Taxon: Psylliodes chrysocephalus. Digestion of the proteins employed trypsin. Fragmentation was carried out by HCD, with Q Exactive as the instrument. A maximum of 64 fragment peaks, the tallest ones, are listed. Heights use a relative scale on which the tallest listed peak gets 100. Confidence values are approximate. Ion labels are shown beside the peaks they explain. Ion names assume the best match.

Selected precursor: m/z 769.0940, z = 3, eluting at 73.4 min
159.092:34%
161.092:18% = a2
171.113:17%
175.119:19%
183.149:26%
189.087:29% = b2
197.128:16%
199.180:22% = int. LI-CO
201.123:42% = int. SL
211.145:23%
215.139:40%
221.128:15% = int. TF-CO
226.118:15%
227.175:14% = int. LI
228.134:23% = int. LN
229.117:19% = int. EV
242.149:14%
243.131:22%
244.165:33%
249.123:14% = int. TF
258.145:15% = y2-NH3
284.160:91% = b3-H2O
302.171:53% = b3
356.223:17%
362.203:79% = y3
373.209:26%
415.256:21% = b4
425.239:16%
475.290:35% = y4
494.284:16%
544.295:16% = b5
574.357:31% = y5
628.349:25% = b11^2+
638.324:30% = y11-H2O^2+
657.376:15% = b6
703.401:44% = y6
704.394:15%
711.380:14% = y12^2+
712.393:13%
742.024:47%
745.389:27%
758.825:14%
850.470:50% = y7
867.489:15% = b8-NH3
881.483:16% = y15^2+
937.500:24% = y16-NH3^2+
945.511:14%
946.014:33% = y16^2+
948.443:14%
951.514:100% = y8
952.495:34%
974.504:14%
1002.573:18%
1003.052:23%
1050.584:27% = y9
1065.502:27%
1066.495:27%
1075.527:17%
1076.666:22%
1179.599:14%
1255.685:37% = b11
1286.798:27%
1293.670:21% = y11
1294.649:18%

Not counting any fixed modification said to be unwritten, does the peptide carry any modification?
No, there is none to report.

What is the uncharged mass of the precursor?
That works out to 2304.260 Da: (m/z − 1.00728) × 3.

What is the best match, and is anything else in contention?
- TSLIELLNKNEVTFEVISQK, very strong, 99%

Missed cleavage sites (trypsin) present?
1, on the C-terminal side of K9.

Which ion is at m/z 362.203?
Peak at m/z 362.203, assigned y3: the last 3 residues (SQK), charge 1+.

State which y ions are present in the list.
y3, y4, y5, y6, y7, y8, y9, y11, y12, y15 and y16.

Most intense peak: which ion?
Identity of m/z 951.514: y8 - the last 8 residues (TFEVISQK), charge 1+.